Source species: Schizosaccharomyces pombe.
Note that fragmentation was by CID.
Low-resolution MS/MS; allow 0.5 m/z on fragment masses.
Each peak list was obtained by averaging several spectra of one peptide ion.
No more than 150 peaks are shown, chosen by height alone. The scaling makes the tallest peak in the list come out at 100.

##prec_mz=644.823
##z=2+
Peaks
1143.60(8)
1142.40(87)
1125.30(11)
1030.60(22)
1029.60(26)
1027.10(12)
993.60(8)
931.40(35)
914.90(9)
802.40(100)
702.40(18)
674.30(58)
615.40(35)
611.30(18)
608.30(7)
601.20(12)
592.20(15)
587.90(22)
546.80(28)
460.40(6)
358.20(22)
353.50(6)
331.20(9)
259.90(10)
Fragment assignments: y2 +LK at 259.90, y3 +A at 331.20, y6 +SQQ at 674.30, y7 +Q at 802.40, y8 +E at 931.40, b3 +DEL at 358.20, b5 +EQ at 615.40, b6 +S at 702.40, b9 +QQA at 1029.60, b10 +L at 1142.40, b10-NH3 at 1125.30, b10 iso1 at 1143.60
Putative peptide: DELEQSQQALK, 0.99
Calculated monoisotopic mass: 1287.6307 Da | Explained intensity: 72% | Cleavages seen: 7 of 10 | Source protein: Intermembrane lipid transfer protein vps1301 (vps1301, P87319) | Residues: 100-110